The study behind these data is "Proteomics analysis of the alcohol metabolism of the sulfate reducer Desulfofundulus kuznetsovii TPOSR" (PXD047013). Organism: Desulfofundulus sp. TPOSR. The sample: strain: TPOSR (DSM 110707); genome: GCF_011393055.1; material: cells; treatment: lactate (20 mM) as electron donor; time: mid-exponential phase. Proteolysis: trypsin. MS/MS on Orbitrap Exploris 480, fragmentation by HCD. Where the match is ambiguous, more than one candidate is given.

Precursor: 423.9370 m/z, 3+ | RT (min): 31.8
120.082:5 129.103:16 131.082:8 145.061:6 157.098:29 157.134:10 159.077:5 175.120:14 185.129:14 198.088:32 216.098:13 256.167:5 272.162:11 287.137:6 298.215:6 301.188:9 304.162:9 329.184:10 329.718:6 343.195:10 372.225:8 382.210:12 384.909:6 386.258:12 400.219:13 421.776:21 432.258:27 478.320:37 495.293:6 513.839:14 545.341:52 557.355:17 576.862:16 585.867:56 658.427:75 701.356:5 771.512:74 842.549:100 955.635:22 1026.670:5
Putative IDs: {"VGSALALLLKER": "99%"}
Elemental formula: C57H104N16O16
Calculated monoisotopic mass: 1268.7816 Da
Backbone bonds with an ion: 11 of 11
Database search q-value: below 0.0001
Protein match: DUF2520 domain-containing protein (GFC01_13660, A0A6N7ITA1)
Position in protein: 14-25
Measured neutral mass: 1268.789 Da
Order not fixed by the main ion series: none
Annotated peaks: a(2) at 129.103, int SA-CO at 131.082, int GS at 145.061, b(2) at 157.098, int AL-CO at 157.134, int SA at 159.077, y(1) at 175.120, int AL at 185.129, int GSA-H2O at 198.088, int GSA at 216.098, int ALA at 256.167, int SAL at 272.162, y(2)-NH3 at 287.137, int LAL at 298.215, y(2) at 304.162, int GSAL at 329.184, y(5)²⁺ at 329.718, y(6)²⁺ at 386.258, y(7)²⁺ at 421.776, y(3) at 432.258, y(8)²⁺ at 478.320, y(9)²⁺ at 513.839, y(4) at 545.341, y(10)²⁺ at 557.355, y(11)-H2O²⁺ at 576.862, y(11)²⁺ at 585.867, y(5) at 658.427, y(6) at 771.512, y(7) at 842.549, y(8) at 955.635, y(9) at 1026.670